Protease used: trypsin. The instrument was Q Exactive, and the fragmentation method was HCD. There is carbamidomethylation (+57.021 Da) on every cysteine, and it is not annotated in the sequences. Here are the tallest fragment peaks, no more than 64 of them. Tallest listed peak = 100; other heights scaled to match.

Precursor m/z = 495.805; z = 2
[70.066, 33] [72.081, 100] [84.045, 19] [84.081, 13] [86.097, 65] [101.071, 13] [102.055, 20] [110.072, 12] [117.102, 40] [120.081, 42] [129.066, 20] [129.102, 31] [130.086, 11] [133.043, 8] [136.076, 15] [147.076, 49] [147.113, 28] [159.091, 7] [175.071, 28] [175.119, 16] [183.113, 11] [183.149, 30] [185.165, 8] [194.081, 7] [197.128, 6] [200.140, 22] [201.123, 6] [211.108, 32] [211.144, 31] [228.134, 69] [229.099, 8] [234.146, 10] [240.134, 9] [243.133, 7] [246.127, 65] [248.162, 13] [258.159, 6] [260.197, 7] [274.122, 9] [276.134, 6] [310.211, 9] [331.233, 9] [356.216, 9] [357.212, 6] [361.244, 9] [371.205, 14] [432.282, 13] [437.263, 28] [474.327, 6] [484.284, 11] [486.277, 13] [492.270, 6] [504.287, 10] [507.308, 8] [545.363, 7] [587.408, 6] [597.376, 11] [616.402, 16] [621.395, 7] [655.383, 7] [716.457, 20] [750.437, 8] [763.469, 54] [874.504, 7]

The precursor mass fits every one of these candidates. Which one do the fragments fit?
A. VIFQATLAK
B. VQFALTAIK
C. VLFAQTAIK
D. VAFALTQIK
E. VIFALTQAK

B

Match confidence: secure
Matched peaks: 72.081 immonium V, 84.045 immonium Q-NH3, 84.081 immonium K-NH3, 86.097 immonium L/I, 101.071 immonium Q, 120.081 immonium F, 129.102 y1-H2O, 130.086 y1-NH3, 147.113 y1, 200.140 a2, 211.108 b2-NH3, 228.134 b2, 260.197 y2, 276.134 internal QF, 331.233 y3, 357.212 internal ALTA, 432.282 y4, 437.263 y8-H2O++, 545.363 y5, 616.402 y6, 763.469 y7, 874.504 y8-NH3